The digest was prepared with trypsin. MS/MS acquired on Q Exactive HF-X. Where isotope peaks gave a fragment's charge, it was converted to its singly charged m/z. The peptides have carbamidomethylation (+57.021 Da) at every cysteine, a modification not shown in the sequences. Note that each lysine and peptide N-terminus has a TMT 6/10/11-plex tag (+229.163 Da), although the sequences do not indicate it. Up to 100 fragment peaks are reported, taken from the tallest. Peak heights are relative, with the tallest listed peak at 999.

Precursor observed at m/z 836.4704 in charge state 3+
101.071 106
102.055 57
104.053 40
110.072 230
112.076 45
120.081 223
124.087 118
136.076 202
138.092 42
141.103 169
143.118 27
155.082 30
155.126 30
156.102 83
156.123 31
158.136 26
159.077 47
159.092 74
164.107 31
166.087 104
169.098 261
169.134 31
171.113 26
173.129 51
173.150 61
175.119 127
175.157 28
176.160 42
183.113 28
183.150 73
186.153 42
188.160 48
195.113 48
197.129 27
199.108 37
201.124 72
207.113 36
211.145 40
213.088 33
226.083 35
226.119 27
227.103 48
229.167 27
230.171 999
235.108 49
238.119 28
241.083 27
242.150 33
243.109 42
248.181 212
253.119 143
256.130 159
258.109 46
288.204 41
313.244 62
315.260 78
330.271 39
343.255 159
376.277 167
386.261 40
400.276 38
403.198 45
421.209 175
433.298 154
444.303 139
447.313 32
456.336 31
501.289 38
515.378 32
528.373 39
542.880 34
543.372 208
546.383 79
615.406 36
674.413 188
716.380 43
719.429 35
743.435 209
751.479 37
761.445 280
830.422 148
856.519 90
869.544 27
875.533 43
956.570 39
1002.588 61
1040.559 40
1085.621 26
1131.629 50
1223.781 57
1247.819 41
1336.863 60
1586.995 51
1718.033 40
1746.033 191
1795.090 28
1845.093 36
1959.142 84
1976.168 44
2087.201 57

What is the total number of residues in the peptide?
19 residues in total.

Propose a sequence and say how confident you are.
LTVMSLQESGLKVNQPASF
Chance of being right: 99%

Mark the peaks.
y1+ +F (166.087); y2+ +S (253.119); y4+ +PA (421.209); b1+ +L (343.255); b2+ +T (444.303); b3+ +V (543.372); b4+ +M (674.413); b5+ +S (761.445); b7+ +LQ (1002.588); b8+ +E (1131.629); b12+ (1746.033); b13+ +V (1845.093); b14+ +N (1959.142); b15+ +Q (2087.201); y2-H2O+ (235.108); y4-H2O+ (403.198); b5-H2O+ (743.435); b6-H2O+ (856.519); a1+ (315.260); a3+ (515.378); a12+ (1718.033); int(PAS-H2O) (238.119); int(PAS) (256.130); int(GLK) (528.373); int(SGLK) (615.406); imm Q (101.071); imm E (102.055); imm M (104.053); imm F (120.081); cleaved tag (230.171)

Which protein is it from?
Filamin-B (FLNB, O75369), residues 2290 to 2308.

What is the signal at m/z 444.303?
m/z 444.303, ion b2+, the first 2 residues (LT), charge 1+.

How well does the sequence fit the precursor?
The theoretical value, m/z 836.4696, yields a relative error of +0.9 ppm.

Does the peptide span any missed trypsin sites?
Missed sites: 1, after K12.